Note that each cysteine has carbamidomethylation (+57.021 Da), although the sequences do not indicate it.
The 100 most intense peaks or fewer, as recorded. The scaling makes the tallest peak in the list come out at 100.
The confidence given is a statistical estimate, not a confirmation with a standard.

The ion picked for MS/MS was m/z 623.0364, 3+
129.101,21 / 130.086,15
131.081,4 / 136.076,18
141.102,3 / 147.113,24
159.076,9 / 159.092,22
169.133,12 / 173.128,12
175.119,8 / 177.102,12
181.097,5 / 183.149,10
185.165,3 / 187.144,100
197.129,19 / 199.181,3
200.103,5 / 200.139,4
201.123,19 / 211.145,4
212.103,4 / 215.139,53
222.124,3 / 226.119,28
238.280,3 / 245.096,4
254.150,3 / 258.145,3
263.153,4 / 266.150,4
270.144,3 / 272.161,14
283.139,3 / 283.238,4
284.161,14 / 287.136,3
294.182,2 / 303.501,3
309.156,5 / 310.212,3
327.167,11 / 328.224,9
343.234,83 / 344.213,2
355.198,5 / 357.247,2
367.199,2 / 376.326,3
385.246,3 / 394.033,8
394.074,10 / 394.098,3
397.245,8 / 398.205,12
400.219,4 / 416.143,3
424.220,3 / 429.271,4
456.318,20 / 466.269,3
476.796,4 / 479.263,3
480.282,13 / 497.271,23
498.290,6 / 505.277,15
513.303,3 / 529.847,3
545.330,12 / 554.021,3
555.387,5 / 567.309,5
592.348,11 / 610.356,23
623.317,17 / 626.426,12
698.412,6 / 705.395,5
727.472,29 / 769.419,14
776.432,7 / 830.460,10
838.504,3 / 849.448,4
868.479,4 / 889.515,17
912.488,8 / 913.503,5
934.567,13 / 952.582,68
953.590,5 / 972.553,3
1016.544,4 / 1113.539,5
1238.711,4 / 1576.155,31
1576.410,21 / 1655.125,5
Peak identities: [(129.101, "y1-H2O"), (130.086, "y1-NH3"), (131.081, "internal SA-CO"), (147.113, "y1"), (159.076, "internal SA"), (173.128, "internal SI-CO"), (187.144, "a2"), (197.129, "b2-H2O"), (200.103, "internal AQ"), (201.123, "internal SI"), (215.139, "b2"), (226.119, "internal QP"), (254.150, "internal ISA-H2O"), (272.161, "internal ISA"), (287.136, "internal SAQ"), (309.156, "internal PQT-H2O"), (310.212, "b3-H2O"), (327.167, "internal PQT"), (328.224, "b3"), (343.234, "y3"), (385.246, "internal TAVI"), (398.205, "internal PQTA"), (400.219, "internal ISAQ"), (429.271, "b4"), (456.318, "y4"), (476.796, "y9^2"), (497.271, "internal PQTAV"), (498.290, "b5-H2O"), (555.387, "y5"), (610.356, "internal PQTAVI"), (626.426, "y6"), (698.412, "b7-H2O"), (727.472, "y7"), (838.504, "y8-NH3"), (934.567, "y9-H2O"), (952.582, "y9"), (953.590, "y9 isotope"), (1238.711, "y12")]
Leading candidate: TILTSISAQPQTAVIPVK (0.99)
Formula: C84H147N21O26 | Theoretical neutral mass: 1866.0826 Da | Precursor error: +2.5 ppm | Explained intensity: 61% | Precursor neutral mass: 1866.087 Da
Probable second peptide in the scan: IPM[Oxidation]LASLPNFK/2 at m/z 623.85, with b2 211.145, y2 294.182, y4 505.277, y6 705.395, y7 776.432, y8 889.515

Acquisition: Species of origin: Schistosoma mansoni. Recorded for this sample: material: esophageal fragment; time: adult, 45 days after mouse infection. Proteolytic enzyme: trypsin.